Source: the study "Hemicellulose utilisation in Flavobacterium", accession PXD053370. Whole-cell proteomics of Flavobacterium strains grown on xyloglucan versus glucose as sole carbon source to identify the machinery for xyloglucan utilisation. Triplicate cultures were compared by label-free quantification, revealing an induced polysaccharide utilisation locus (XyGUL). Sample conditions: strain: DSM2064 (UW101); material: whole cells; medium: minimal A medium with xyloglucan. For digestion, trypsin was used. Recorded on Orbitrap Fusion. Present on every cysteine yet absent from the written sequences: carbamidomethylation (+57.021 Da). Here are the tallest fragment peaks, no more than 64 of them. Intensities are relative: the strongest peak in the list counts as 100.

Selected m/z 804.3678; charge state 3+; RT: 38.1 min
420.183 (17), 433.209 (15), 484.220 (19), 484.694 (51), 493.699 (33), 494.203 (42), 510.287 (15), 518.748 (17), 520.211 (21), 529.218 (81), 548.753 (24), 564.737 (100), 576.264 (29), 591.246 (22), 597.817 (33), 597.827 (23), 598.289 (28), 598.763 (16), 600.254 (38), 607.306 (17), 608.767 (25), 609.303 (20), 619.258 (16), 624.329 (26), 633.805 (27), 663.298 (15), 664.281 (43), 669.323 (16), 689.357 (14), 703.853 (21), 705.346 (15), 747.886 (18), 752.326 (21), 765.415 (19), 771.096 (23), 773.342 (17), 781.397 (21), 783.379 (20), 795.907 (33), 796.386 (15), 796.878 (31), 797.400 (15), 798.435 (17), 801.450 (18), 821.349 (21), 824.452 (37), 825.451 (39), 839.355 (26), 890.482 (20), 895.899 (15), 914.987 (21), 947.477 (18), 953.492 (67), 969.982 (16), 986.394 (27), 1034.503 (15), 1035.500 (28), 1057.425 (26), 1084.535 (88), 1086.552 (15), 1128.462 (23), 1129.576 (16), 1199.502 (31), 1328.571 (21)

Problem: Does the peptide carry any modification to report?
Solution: Yes. Reportable: oxidation on M8.

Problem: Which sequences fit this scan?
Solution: KYAEEMSM(ox)AAAQMESLNSLYK (near certain, 99%)

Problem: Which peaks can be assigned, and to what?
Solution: {"b10^2+": 564.737, "y9": 1084.535, "b9^2+": 529.218, "y8": 953.492, "b8-H2O^2+": 484.694, "b12^2+": 664.281, "y7 isotope": 825.451, "b11^2+": 600.254, "y7": 824.452, "b8^2+": 493.699, "b11": 1199.502, "y10-NH3^2+": 598.289, "y11-NH3^2+": 633.805, "b8": 986.394, "y5": 624.329, "b7": 839.355, "b9": 1057.425, "b10": 1128.462, "b11-H2O^2+": 591.246, "b9-H2O^2+": 520.211, "b6": 752.326, "b7-H2O": 821.349, "b7^2+": 420.183, "y5-NH3": 607.306, "y12-NH3^2+": 669.323, "y4": 510.287, "y16^2+": 895.899}

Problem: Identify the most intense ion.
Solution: The signal at m/z 564.737 is annotated b10^2+: the first 10 residues (KYAEEMSMAA), charge 2+.

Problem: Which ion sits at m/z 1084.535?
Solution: Identity of m/z 1084.535: y9 - the last 9 residues (MESLNSLYK), charge 1+.

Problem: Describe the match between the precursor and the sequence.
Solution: The deviation from the calculated m/z of 804.3691 is -1.6 ppm.

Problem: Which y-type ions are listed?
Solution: y4, y5, y7, y8, y9 and y16.